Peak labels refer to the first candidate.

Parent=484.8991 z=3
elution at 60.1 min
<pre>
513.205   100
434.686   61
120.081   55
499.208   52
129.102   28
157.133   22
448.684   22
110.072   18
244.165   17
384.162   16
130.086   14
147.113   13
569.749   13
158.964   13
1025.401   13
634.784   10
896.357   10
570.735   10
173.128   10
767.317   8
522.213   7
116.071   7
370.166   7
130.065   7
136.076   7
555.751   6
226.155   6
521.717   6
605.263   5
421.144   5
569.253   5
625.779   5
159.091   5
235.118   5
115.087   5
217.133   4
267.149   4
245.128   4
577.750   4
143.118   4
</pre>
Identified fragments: [(120.081, "immonium F"), (129.102, "y1-H2O"), (130.086, "y1-NH3"), (147.113, "y1"), (157.133, "a2"), (159.091, "immonium W"), (226.155, "y2-H2O"), (244.165, "y2"), (577.750, "y9-NH3++"), (625.779, "y10-H2O++"), (634.784, "y10++"), (896.357, "b7"), (1025.401, "b8")]
Top candidate: ALPFWNEEIAPK, carrying a calcium ion in place of two protons (+37.947 Da) at an undetermined site (0.40)

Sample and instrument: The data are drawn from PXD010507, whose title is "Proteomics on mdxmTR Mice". The origin of the sample is Mus musculus. The sample: strain: mdxmTR; material: skeletal muscle. Peptides were produced with trypsin as the protease. The spectra were recorded on Q Exactive.